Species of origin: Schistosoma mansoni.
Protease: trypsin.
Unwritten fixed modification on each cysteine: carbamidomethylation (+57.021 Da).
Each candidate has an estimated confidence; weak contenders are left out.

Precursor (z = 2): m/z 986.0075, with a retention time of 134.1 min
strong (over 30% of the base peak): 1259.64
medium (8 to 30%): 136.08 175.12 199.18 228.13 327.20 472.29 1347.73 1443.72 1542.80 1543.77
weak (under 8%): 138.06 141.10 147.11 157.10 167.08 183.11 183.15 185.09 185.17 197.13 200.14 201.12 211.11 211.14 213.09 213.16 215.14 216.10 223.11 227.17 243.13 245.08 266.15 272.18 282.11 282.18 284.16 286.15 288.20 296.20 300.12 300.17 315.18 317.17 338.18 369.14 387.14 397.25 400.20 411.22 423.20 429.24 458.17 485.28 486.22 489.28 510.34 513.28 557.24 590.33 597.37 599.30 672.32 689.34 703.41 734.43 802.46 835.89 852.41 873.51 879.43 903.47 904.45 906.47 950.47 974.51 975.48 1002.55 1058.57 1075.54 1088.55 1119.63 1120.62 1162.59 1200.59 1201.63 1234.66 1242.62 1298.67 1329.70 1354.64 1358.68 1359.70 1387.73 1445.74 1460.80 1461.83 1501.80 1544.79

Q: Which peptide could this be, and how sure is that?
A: LISDPSVPCEAVITSLNR
Assignment confidence: fairly confident, 90%
Other contenders: none found

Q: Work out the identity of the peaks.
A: 175.12 y(1); 199.18 a(2); 227.17 b(2); 266.15 internal PSV-H2O; 282.11 internal SDP-H2O; 284.16 internal PSV; 296.20 b(3)-H2O; 300.12 internal SDP; 411.22 b(4)-H2O; 429.24 b(4); 458.17 internal PCEA; 489.28 y(4); 557.24 internal PCEAV; 590.33 y(5); 703.41 y(6); 873.51 y(8); 1002.55 y(9); 1162.59 y(10); 1242.62 y(11)-NH3; 1259.64 y(11); 1445.74 y(13); 1542.80 y(14)

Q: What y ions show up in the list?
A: y1, y4, y5, y6, y8, y9, y10, y11, y13 and y14.